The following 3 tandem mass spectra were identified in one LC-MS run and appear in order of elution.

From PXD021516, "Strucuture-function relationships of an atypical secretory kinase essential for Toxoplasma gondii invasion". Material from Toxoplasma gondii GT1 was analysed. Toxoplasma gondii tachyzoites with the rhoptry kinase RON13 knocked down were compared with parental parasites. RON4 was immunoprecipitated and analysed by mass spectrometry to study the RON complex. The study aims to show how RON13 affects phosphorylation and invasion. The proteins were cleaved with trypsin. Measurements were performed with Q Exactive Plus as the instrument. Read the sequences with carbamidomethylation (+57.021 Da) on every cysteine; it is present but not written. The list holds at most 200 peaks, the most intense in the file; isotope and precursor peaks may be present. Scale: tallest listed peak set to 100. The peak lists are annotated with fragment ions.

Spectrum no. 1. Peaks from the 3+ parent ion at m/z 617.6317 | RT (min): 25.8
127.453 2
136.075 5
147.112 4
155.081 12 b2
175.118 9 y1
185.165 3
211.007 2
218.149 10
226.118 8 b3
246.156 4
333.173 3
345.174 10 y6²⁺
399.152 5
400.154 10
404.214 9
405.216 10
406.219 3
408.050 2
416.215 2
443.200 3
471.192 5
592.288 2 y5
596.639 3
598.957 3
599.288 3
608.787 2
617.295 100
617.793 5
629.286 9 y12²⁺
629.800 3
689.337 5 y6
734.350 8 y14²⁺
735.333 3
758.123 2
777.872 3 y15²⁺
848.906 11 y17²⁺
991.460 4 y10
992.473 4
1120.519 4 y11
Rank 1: GPAASPLHEGASSPSVACR (confidence 0.99)
Protein match: WD domain, G-beta repeat-containing protein (TGGT1_230030, S7WIQ7) | Location: 6-24 | Precursor neutral mass: 1849.873 Da

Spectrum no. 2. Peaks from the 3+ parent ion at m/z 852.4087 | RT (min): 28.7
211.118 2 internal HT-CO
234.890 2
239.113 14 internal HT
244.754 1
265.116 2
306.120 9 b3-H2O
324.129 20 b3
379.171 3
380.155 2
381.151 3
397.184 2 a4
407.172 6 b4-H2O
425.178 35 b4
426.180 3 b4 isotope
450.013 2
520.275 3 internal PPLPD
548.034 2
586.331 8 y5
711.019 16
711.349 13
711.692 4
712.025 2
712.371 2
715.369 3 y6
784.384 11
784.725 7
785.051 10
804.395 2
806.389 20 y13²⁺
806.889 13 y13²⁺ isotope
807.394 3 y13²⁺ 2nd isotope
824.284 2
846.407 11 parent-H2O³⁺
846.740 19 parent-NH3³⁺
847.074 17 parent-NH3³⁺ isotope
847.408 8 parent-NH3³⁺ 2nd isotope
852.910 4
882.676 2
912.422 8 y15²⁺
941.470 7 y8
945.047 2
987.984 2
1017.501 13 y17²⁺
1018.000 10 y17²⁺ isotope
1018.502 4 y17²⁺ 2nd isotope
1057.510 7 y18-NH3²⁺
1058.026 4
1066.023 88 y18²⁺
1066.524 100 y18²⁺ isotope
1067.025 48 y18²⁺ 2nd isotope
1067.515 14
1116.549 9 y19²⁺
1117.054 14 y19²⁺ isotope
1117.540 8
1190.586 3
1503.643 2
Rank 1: GEHTPPLPDERQQEPEEPVSQR (confidence 0.90)
Precursor neutral mass: 2554.204 Da

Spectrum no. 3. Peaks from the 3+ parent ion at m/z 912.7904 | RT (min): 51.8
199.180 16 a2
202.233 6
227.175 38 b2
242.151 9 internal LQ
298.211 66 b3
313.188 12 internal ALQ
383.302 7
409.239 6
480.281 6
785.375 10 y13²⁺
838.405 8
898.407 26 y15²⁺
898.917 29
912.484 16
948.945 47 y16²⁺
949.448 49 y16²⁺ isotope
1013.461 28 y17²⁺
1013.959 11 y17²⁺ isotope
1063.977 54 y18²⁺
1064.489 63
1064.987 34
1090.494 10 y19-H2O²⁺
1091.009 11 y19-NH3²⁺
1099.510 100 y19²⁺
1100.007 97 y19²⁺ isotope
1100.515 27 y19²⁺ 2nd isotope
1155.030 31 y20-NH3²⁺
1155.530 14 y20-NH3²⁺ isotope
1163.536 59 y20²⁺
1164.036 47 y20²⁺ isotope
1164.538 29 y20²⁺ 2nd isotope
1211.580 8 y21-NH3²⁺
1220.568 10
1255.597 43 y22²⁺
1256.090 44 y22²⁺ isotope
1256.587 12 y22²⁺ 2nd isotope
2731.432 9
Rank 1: LLALQATETPEYREMEEQLSAASR (confidence 0.90)
Protein match: Rhoptry protein ROP7 (TGGT1_295110, A0A125YJ16) | Location: 532-555 | Precursor neutral mass: 2735.349 Da